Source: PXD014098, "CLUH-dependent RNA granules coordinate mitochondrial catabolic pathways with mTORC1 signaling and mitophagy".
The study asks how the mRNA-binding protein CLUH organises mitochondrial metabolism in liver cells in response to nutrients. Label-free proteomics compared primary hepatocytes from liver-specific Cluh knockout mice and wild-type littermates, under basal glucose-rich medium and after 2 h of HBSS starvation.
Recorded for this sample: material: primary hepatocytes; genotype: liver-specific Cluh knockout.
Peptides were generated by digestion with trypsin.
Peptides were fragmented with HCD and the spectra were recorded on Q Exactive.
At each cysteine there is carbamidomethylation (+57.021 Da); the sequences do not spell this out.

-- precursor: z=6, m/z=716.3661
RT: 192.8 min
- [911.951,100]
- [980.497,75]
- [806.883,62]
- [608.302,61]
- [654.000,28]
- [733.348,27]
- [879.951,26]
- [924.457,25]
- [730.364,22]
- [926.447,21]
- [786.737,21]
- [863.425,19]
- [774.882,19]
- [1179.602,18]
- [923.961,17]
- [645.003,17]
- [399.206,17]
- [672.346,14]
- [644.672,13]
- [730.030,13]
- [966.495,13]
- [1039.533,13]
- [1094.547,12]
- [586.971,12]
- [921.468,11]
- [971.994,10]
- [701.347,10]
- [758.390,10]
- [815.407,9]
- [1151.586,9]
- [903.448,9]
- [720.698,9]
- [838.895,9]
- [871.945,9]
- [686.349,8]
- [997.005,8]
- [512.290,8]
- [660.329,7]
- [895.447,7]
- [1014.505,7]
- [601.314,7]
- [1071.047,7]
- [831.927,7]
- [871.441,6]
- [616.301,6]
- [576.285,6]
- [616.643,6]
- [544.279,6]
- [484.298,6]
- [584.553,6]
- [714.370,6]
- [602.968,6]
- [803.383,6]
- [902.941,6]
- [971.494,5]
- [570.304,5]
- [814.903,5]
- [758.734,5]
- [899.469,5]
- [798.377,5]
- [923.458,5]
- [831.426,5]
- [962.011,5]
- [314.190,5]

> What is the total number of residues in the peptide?
It has 40 residues.

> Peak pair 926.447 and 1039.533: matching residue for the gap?
A gap of 113.086 fits leucine or isoleucine (L/I), residue mass 113.084.

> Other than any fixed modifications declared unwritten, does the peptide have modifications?
Yep: oxidation on M37.

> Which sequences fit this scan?
AFITHGGANGLYEAIHHGIPMIGIPLFGEQHDNIAHM[+15.9949]VAK (prob. 0.99)

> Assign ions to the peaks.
{"314.190": "b3-H2O", "399.206": "int GIPM", "512.290": "int PMIGI", "544.279": "int PLFGE", "570.304": "b5", "576.285": "y10 2+", "601.314": "y5", "608.302": "y16 3+", "616.301": "b18 3+", "654.000": "b19 3+", "672.346": "y6", "686.349": "b20 3+", "701.347": "y13-CH4SO 2+", "730.030": "b21 3+", "730.364": "b21 3+ M+1", "733.348": "y13 2+", "758.390": "b15 2+", "774.882": "y14-CH4SO 2+", "786.737": "b23 3+", "798.377": "y14-NH3 2+", "806.883": "y14 2+", "831.426": "y15-CH4SO 2+", "831.927": "y15-CH4SO 2+ M+1", "863.425": "y15 2+", "879.951": "y16-CH4SO 2+", "895.447": "b17 2+", "899.469": "y8", "902.941": "y16-H2O 2+", "903.448": "y16-NH3 2+", "911.951": "y16 2+", "923.961": "b18 2+", "924.457": "b18 2+ M+1", "926.447": "b10", "971.494": "b19-H2O 2+", "971.994": "b19-NH3 2+", "980.497": "b19 2+", "997.005": "y18 2+", "1014.505": "y9", "1039.533": "b11", "1094.547": "b21 2+", "1179.602": "b23 2+"}

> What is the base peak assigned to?
Ion y16 2+ is the peak at m/z 911.951: the last 16 residues (PLFGEQHDNIAHMVAK), charge 2+.

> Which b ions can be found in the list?
b5, b10, b11, b15, b17, b18, b19, b20, b21 and b23.